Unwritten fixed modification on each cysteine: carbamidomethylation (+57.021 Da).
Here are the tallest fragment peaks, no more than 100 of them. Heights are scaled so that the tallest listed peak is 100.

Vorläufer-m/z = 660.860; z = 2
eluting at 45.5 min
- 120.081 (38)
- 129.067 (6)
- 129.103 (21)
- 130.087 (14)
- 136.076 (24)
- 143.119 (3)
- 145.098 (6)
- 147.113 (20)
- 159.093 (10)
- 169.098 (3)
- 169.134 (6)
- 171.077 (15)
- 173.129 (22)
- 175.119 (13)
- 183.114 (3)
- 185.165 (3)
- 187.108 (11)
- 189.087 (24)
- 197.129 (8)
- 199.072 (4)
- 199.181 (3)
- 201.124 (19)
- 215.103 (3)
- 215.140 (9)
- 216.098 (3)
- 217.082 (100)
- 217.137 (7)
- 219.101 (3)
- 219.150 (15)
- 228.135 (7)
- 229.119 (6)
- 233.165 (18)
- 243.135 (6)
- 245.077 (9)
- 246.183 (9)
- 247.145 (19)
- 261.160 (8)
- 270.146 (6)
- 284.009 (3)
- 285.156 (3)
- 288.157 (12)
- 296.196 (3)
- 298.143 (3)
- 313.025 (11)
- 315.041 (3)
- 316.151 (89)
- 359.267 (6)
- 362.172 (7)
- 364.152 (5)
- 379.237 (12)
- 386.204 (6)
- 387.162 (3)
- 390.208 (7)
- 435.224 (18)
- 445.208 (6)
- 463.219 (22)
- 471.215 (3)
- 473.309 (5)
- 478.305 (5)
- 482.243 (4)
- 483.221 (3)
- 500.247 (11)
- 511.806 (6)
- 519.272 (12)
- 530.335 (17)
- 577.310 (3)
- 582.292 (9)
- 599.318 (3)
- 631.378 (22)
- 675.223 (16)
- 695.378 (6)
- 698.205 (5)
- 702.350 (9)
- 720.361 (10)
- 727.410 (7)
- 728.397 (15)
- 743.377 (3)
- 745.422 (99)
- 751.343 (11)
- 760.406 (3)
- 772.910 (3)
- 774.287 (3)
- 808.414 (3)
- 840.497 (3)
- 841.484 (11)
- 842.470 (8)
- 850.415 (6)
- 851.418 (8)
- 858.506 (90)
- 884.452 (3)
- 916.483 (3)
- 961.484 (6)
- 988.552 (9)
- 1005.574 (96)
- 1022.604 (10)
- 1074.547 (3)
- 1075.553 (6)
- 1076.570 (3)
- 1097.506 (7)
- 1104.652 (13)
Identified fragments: 147.113 = y1 +K, 246.183 = y2 +V, 359.267 = y3 +L, 473.309 = y4 +N, 530.335 = y5 +G, 631.378 = y6 +T, 745.422 = y7 +N, 858.506 = y8 +I, 1005.574 = y9 +F, 1104.652 = y10 +V, 217.082 = b2 +TD, 316.151 = b3 +V, 463.219 = b4 +F, 1075.553 = b10, 129.103 = y1-H2O, 130.087 = y1-NH3, 727.410 = y7-H2O, 728.397 = y7-NH3, 840.497 = y8-H2O, 841.484 = y8-NH3, 988.552 = y9-NH3, 199.072 = b2-H2O, 298.143 = b3-H2O, 445.208 = b4-H2O, 189.087 = a2, 288.157 = a3, 435.224 = a4, 187.108 = int. DV-CO, 215.103 = int. DV, 216.098 = int. NT, 219.150 = int. VF-CO, 228.135 = int. IN, 233.165 = int. FI-CO, 247.145 = int. VF, 261.160 = int. FI, 285.156 = int. GNL, 362.172 = int. DVF, 386.204 = int. INTG, 387.162 = int. NTGN, 120.081 = F immonium
Best hit: TDVFINTGNLVK
Chance of being right: 0.99
PTMs: none | Bond coverage: 10 of 11 | Source protein: UDP-GalNAc:beta-1,3-N-acetylgalactosaminyltransferase 1 (B3GALNT1, O75752) | Species: Homo sapiens | Measured neutral mass: 1319.705 Da | Order not shown by the fragments: T1-D2

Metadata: The sample analysed here came from Homo sapiens. The peptide ions were fragmented by HCD.